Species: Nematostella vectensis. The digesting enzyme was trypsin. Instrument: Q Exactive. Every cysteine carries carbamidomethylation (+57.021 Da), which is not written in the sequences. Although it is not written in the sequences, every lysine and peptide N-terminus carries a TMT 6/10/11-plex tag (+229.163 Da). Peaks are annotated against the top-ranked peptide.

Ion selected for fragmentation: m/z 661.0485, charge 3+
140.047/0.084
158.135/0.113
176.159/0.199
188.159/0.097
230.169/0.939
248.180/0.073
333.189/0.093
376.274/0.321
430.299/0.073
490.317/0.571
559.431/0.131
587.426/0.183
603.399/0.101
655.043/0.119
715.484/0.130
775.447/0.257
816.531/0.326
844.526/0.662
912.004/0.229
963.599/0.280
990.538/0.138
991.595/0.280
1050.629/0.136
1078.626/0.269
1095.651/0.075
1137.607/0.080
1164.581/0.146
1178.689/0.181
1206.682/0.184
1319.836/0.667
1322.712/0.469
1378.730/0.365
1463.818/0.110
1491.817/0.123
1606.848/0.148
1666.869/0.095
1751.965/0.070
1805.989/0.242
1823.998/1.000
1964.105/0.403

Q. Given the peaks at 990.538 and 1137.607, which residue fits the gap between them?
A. That is a gap of 147.069, so it matches phenylalanine (F) (residue mass 147.068).

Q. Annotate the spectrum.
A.
- 376.274: y1 +K
- 490.317: y2 +N
- 603.399: y3 +I
- 775.447: y5 +DG
- 990.538: y7 +SQ
- 1137.607: y8 +F
- 587.426: b1 +K
- 715.484: b2 +Q
- 844.526: b3 +E
- 991.595: b4 +F
- 1078.626: b5 +S
- 1206.682: b6 +Q
- 1378.730: b8 +DG
- 1491.817: b9 +I
- 559.431: a1
- 816.531: a3
- 963.599: a4
- 1050.629: a5
- 1178.689: a6
- 1463.818: a9
- 655.043: parent-H2O^3
- 230.169: whole tag

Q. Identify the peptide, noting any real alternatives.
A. KQEFSQDGINK
Assignment confidence: 99%
Other candidates: n/a